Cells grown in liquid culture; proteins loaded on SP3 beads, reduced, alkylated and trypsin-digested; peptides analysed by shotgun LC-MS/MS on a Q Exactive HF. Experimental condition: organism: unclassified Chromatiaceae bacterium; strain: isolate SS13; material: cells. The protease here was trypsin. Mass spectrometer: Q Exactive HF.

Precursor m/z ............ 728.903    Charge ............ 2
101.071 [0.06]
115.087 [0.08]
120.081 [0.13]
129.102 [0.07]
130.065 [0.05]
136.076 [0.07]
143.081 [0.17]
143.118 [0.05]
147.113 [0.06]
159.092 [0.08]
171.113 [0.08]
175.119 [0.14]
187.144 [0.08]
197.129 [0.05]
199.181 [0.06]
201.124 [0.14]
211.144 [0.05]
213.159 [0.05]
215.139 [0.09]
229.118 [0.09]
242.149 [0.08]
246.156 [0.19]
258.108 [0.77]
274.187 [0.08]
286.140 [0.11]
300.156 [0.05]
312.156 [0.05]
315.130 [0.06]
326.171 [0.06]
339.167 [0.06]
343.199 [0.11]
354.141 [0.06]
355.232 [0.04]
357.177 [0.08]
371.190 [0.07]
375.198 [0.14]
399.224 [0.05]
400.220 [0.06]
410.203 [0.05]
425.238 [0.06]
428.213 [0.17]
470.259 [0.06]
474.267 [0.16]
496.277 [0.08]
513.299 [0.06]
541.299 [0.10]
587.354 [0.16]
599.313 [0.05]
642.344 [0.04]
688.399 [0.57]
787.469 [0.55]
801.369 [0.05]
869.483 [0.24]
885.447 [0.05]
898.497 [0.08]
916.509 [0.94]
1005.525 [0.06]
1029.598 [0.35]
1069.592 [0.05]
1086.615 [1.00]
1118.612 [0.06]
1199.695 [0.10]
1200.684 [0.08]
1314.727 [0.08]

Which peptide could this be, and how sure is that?
AADLGLEVTLVEAR, 99%

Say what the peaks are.
115.087  a2
143.081  b2
143.118  internal LG-CO
171.113  internal LG
175.119  y1
187.144  internal TL-CO
197.129  internal TL-H2O
201.124  internal VT
213.159  internal LV
215.139  internal TL
229.118  internal DL
246.156  y2
258.108  b3
286.140  internal DLG
300.156  internal ADL
343.199  a4
357.177  internal ADLG
371.190  b4
375.198  y3
399.224  internal DLGL
400.220  a5
410.203  b5-H2O
428.213  b5
474.267  y4
541.299  b6
587.354  y5
688.399  y6
787.469  y7
898.497  y8-H2O
916.509  y8
1029.598  y9
1069.592  y10-NH3
1086.615  y10
1199.695  y11
1314.727  y12

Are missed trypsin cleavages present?
None.